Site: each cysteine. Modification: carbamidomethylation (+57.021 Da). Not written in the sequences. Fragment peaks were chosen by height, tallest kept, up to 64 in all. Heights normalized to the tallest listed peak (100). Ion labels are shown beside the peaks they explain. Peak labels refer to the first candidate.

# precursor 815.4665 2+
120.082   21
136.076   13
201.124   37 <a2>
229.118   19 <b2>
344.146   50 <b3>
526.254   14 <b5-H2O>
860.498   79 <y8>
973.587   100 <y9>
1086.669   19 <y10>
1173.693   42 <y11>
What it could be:
1) VEDLSIIGTVMLALR (prob. 90%)
Formula: C72H128N18O22S | Mass error: +0.8 ppm | Bond coverage: 6 of 14 | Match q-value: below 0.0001 | Observed mass: 1628.918 Da

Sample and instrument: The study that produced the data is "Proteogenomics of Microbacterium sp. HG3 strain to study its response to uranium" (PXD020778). The sample material stems from Microbacterium sp. Conditions of this sample: strain: HG3. Digestion was done with trypsin. For these measurements the instrument was Q Exactive HF.